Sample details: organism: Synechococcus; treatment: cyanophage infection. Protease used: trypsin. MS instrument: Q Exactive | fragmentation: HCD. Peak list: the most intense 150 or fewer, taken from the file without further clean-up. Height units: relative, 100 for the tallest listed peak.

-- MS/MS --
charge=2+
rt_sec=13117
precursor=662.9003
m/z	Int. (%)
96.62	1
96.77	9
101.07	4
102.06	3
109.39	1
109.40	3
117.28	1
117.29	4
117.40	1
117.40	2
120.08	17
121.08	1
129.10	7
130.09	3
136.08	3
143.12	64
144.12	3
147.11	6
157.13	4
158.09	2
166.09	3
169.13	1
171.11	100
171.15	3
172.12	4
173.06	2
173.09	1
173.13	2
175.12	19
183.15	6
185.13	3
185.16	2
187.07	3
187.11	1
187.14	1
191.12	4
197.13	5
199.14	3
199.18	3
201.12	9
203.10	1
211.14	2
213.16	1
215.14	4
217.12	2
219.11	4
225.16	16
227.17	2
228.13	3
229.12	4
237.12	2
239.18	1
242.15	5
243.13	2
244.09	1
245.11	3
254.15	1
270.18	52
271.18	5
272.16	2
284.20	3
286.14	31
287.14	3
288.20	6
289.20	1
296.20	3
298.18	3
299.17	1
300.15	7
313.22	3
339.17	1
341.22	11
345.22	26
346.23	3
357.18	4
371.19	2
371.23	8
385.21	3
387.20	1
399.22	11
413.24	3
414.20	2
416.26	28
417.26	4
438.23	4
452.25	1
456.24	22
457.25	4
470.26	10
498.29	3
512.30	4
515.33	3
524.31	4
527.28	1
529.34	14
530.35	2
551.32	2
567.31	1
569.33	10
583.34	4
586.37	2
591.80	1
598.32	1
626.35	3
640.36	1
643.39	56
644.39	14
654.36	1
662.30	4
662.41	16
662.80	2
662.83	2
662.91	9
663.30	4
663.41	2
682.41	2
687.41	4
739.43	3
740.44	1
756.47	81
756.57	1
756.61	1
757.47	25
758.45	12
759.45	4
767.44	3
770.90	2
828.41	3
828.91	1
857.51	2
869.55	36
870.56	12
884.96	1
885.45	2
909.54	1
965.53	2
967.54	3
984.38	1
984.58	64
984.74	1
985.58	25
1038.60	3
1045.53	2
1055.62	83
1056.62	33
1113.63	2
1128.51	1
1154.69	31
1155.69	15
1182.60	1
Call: AVVADILNIAGIR (confidence 99%)
Mods: none | Chemical formula: C59H105N17O17 | Precursor error: -1.0 ppm | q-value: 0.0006 | Termini: one end was not made by the enzyme
Peak labels:
143.12,a2
144.12,a2 13C
157.13,int(IA-28)
158.09,y1-17
171.11,b2
171.15,int(VV-28)
172.12,b2 13C
175.12,y1
185.13,int(IA)
187.07,int(AD)
199.14,int(VV)
199.18,int(IL-28)
201.12,int(DI-28)
227.17,int(IL)
228.13,int(LN)
229.12,int(DI)
242.15,int(IAG)
270.18,b3
271.18,b3 13C
286.14,int(VAD)
287.14,int(VAD) 13C
288.20,y2
289.20,y2 13C
299.17,int(NIA)
300.15,int(ADI)
313.22,a4
341.22,b4
345.22,y3
346.23,y3 13C
385.21,int(VVAD)
399.22,int(VADI)
413.24,int(ADIL)
416.26,y4
417.26,y4 13C
438.23,b5-18
456.24,b5
457.25,b5 13C
529.34,y5
530.35,y5 13C
551.32,b6-18
569.33,b6
626.35,y6-17
643.39,y6
644.39,y6 13C
682.41,b7
756.47,y7
757.47,y7 13C
869.55,y8
870.56,y8 13C
909.54,b9
984.58,y9
985.58,y9 13C
1038.60,y10-17
1055.62,y10
1056.62,y10 13C
1154.69,y11
1155.69,y11 13C